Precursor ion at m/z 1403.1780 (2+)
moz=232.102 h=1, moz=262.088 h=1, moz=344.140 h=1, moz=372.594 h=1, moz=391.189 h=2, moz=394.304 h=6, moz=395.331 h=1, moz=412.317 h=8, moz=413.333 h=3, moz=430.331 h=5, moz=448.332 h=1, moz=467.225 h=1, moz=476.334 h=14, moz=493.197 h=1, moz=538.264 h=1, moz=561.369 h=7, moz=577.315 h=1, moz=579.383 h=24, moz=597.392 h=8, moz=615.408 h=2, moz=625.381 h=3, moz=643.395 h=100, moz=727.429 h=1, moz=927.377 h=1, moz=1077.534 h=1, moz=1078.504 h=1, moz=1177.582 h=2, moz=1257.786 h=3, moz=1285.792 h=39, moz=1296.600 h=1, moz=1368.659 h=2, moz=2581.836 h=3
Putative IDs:
- FSPYAFNGGTVLAIAGEDFSIVASDTR (prob. 0.60)
Precursor neutral mass: 2804.341 Da
Matched peaks:
moz=232.102 h=1 annotation=unassigned, moz=262.088 h=1 annotation=unassigned, moz=344.140 h=1 annotation=unassigned, moz=372.594 h=1 annotation=unassigned, moz=391.189 h=2 annotation=y3+, moz=394.304 h=6 annotation=unassigned, moz=395.331 h=1 annotation=unassigned, moz=412.317 h=8 annotation=unassigned, moz=413.333 h=3 annotation=unassigned, moz=430.331 h=5 annotation=unassigned, moz=448.332 h=1 annotation=unassigned, moz=467.225 h=1 annotation=unassigned, moz=476.334 h=14 annotation=unassigned, moz=493.197 h=1 annotation=unassigned, moz=538.264 h=1 annotation=unassigned, moz=561.369 h=7 annotation=unassigned, moz=577.315 h=1 annotation=unassigned, moz=579.383 h=24 annotation=unassigned, moz=597.392 h=8 annotation=unassigned, moz=615.408 h=2 annotation=unassigned, moz=625.381 h=3 annotation=unassigned, moz=643.395 h=100 annotation=unassigned, moz=727.429 h=1 annotation=unassigned, moz=927.377 h=1 annotation=unassigned, moz=1077.534 h=1 annotation=unassigned, moz=1078.504 h=1 annotation=unassigned, moz=1177.582 h=2 annotation=unassigned, moz=1257.786 h=3 annotation=unassigned, moz=1285.792 h=39 annotation=unassigned, moz=1296.600 h=1 annotation=y12+, moz=1368.659 h=2 annotation=unassigned, moz=2581.836 h=3 annotation=unassigned

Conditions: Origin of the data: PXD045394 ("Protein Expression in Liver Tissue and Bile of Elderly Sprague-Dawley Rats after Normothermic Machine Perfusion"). Origin (species): Rattus norvegicus. Liver tissue homogenized and lyophilized; bile after 6 h perfusion; FASP digestion and desalting; nanoHPLC (UltiMate 3000) coupled to ESI-QTOF Impact II; ProteinScape label-free quantification, emPAI for bile. Conditions of this sample: strain: Sprague-Dawley; material: liver tissue. The proteins underwent trypsin digestion. The instrument in this experiment was impact II.